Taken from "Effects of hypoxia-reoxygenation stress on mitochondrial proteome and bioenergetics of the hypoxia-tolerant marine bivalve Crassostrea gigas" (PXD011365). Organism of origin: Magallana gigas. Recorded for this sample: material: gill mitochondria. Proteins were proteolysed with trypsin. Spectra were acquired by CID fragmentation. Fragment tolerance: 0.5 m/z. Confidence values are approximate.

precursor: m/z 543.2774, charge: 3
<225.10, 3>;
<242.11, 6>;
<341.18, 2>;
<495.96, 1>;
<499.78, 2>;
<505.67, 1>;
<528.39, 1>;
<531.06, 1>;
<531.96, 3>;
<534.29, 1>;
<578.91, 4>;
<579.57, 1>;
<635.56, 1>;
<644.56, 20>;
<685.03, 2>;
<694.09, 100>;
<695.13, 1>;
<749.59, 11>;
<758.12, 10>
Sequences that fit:
1) IQVMTFEEAEKFR: very strong
Modifications: none; Formula: C73H114N18O22S; Theoretical neutral mass: 1626.8076 Da; Error: +1.7 ppm; Matched intensity: 91%; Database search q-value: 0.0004; Precursor neutral mass: 1626.810 Da; Order not shown by the fragments: T5-R13
What each peak is: 225.10: b2-17, 242.11: b2, 578.91: y9^2+, 644.56: y10^2+, 685.03: y11-18^2+, 694.09: y11^2+, 749.59: y12-17^2+, 758.12: y12^2+